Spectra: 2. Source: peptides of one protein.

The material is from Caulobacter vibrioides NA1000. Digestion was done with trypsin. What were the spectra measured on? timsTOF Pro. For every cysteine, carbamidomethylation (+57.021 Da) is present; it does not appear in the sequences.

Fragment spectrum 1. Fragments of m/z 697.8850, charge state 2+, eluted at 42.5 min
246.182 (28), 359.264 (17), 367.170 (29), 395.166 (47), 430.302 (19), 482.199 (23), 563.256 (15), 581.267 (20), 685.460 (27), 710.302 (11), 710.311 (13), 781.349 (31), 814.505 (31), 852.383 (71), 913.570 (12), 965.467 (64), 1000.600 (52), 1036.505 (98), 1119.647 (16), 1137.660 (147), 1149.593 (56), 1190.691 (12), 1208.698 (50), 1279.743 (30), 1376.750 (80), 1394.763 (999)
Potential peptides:
* DAAHSVEAAIALVK	99%
Peaks accounted for: y2 246.182, y3 359.264, y4 430.302, y7 685.460, y8 814.505, y9 913.570, y10 1000.600, y11 1137.660, y12 1208.698, y13 1279.743, b4 395.166, b5 482.199, b6 581.267, b7 710.311, b8 781.349, b9 852.383, b10 965.467, b11 1036.505, b12 1149.593, y11-H2O 1119.647, y12-H2O 1190.691, b6-H2O 563.256, a4 367.170, prec 1394.763

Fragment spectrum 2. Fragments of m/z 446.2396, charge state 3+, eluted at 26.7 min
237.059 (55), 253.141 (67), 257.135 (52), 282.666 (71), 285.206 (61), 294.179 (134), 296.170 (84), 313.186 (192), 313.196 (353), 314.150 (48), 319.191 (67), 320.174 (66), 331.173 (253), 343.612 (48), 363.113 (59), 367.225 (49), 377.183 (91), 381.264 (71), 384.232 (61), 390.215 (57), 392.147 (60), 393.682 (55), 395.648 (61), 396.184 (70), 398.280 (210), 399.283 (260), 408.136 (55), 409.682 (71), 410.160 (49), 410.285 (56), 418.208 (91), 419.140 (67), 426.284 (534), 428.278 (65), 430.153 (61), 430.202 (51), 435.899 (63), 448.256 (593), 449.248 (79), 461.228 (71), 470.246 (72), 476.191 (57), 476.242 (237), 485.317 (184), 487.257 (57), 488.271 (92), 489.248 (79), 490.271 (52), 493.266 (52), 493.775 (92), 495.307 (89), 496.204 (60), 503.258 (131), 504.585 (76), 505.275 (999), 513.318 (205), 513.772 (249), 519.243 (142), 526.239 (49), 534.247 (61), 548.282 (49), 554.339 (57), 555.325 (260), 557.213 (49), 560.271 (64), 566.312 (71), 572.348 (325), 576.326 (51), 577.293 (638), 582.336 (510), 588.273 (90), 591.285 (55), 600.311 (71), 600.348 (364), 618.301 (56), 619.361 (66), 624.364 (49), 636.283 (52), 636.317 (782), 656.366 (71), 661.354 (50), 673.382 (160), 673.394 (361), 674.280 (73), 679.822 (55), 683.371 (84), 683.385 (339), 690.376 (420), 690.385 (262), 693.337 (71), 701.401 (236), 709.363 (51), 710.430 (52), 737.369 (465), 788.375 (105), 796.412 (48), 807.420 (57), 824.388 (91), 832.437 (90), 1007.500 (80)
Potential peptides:
* RVGLSSTMGPGFK	99%
Peaks accounted for: y2 294.179, y4 448.256, y5 505.275, y5^2 253.141, y6 636.317, y7 737.369, y8 824.388, b3 313.196, b4 426.284, b5 513.318, b6 600.348, b7 701.401, b8 832.437, y10-NH3 1007.500, b3-NH3 296.170, b5-H2O 495.307, b6-H2O 582.336, b7-H2O 683.385, a3 285.206, a5 485.317, a6 572.348

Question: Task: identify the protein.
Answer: Large ribosomal subunit protein uL1 (rplA, B8H0P3).

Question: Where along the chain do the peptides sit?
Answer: DAAHSVEAAIALVK (16-29), RVGLSSTMGPGFK (209-221).

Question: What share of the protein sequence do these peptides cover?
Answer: Coverage: 27 of 229 residues, 12%.